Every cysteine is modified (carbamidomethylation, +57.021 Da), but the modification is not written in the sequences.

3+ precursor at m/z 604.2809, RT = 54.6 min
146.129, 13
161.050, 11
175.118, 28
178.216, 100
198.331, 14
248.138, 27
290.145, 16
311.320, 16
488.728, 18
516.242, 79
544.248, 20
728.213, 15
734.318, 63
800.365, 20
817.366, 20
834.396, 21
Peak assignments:
516.24	y4
734.32	y6
175.12	y1
248.14	a2
817.37	b7-H2O
544.25	y8-H2O²⁺
488.73	y7²⁺
290.15	y2
Assignment: QFLSETEK[+114.0429]MSPEDR
P(correct): 90%
Species: Homo sapiens | Order not fixed by the main ion series: Q1-E7, M9-S10, P11-E12

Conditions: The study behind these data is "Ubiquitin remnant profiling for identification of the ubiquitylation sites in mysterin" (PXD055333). Sample origin: Homo sapiens. Sample conditions: strain: HEK293T; material: cells; genotype: mysterin ATPase mutant (K2426A/K2775A) overexpression; extract: K-ε-GG ubiquitin remnant peptide enrichment. Protease used: trypsin. Acquisition: HCD on Orbitrap Fusion Lumos.